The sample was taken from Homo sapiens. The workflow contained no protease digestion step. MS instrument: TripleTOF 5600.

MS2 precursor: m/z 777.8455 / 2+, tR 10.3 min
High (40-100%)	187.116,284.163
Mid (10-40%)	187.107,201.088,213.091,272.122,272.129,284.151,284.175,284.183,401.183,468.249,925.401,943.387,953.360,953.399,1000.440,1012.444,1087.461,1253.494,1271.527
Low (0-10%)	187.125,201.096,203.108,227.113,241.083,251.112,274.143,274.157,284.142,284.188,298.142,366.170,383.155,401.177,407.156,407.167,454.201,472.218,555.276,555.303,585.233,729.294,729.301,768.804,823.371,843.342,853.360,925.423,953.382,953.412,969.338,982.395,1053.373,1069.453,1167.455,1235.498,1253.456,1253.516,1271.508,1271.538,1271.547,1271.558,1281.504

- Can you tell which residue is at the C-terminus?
  It is alanine (A).

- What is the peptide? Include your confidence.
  {"AEAEAASGPSESPSPPA": "99%"}

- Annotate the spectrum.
  284.163 [y(3)+], 187.107 [y(2)+], 201.088 [b(2)+], 1012.444 [y(11)+], 1087.461 [b(12)+], 272.122 [b(3)+], 468.249 [y(5)+], 1000.440 [b(11)+], 925.423 [y(10)+], 1271.538 [b(14)+], 853.360 [b(10)-H2O+], 472.218 [b(5)+], 555.276 [y(6)+], 982.395 [b(11)-H2O+], 1069.453 [b(12)-H2O+], 1253.516 [b(14)-H2O+], 454.201 [b(5)-H2O+], 401.177 [b(4)+], 383.155 [b(4)-H2O+]

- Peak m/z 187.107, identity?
  The signal at m/z 187.107 corresponds to y(2)+, namely the last 2 residues (PA), charge 1+.

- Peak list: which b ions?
  b2, b3, b4, b5, b11, b12 and b14.

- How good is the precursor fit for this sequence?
  From the calculated m/z, 777.8495, an error of -5.2 ppm follows.